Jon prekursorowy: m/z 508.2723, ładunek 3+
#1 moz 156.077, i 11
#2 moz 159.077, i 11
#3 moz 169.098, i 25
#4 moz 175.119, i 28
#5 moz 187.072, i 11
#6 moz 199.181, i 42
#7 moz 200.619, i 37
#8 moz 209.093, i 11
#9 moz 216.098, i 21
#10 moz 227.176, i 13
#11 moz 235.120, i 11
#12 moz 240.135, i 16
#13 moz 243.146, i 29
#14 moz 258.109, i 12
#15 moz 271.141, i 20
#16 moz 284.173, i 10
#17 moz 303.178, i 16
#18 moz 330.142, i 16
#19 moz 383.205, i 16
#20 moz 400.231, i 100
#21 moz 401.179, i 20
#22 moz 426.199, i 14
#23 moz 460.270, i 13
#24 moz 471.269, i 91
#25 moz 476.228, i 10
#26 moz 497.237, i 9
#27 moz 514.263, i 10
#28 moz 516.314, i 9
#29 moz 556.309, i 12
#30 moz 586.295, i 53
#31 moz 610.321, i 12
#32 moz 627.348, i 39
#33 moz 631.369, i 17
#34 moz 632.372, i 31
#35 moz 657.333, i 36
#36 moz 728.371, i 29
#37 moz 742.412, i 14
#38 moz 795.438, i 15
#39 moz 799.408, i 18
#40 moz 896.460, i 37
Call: LISQNAPAAADAPAGR
Confidence in the match: 99%
PTMs: none
Theoretical neutral mass: 1521.7900 Da
Cleavages seen: 11 of 15
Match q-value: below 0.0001
Organism: Danio rerio
Order taken from the database: S3-N5, A14-G15
Annotated peaks:
175.12	y1
303.18	y3
400.23	y4
200.62	y4^2+
471.27	y5
586.30	y6
657.33	y7
728.37	y8
799.41	y9
896.46	y10
227.18	b2
556.31	b5
627.35	b6
795.44	b8
383.21	y4-NH3
610.32	b6-NH3
199.18	a2
159.08	AD-CO internal
169.10	AP internal
187.07	AD internal
216.10	SQ internal
240.14	APA internal
258.11	AAD internal
330.14	SQN internal
401.18	SQNA internal
426.20	PAAAD internal
497.24	PAAADA internal

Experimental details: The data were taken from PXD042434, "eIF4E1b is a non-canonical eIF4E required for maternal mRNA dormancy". Sample source (organism): Danio rerio. Proteolysis was carried out with trypsin. Tandem mass spectra were obtained by HCD.